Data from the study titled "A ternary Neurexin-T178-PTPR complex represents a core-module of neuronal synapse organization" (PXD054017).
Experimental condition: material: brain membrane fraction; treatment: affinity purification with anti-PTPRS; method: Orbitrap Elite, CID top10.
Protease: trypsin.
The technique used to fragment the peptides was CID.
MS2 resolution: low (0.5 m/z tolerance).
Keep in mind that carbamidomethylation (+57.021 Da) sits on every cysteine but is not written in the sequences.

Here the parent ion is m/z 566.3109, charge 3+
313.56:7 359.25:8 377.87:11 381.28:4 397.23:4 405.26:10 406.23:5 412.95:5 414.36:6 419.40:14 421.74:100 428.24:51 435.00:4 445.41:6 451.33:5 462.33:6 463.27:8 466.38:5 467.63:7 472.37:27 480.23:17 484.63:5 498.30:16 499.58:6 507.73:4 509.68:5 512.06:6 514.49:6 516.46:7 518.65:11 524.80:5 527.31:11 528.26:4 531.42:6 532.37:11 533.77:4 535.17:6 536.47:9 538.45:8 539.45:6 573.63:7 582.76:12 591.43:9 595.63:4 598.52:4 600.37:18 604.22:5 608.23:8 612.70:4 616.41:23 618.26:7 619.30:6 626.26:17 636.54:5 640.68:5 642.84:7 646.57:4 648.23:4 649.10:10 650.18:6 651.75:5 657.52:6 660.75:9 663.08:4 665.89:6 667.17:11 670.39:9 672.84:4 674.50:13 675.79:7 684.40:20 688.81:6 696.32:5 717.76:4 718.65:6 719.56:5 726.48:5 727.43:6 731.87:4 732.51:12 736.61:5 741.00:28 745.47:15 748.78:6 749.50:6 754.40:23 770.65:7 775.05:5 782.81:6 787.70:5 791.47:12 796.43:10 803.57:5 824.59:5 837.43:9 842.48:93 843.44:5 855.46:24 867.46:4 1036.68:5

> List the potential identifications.
- PTLSVQQTPEGSLLAR, probability 99%

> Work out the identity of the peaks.
359.25 [y(3)]; 377.87 [b(7)++]; 419.40 [b(8)-H2O++]; 421.74 [y(8)++]; 428.24 [b(8)++]; 472.37 [y(4)]; 480.23 [b(5)-H2O]; 498.30 [b(5)]; 527.31 [y(10)-H2O++]; 532.37 [b(10)-H2O++]; 536.47 [y(10)++]; 591.43 [y(11)-H2O++]; 600.37 [y(11)++]; 616.41 [y(6)]; 626.26 [b(6)]; 684.40 [y(13)-H2O++]; 727.43 [y(7)-H2O]; 741.00 [y(14)-H2O++]; 745.47 [y(7)]; 754.40 [b(7)]; 791.47 [y(15)-H2O++]; 837.43 [b(8)-H2O]; 842.48 [y(8)]; 843.44 [y(8) isotope]; 855.46 [b(8)]

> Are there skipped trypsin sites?
There are none.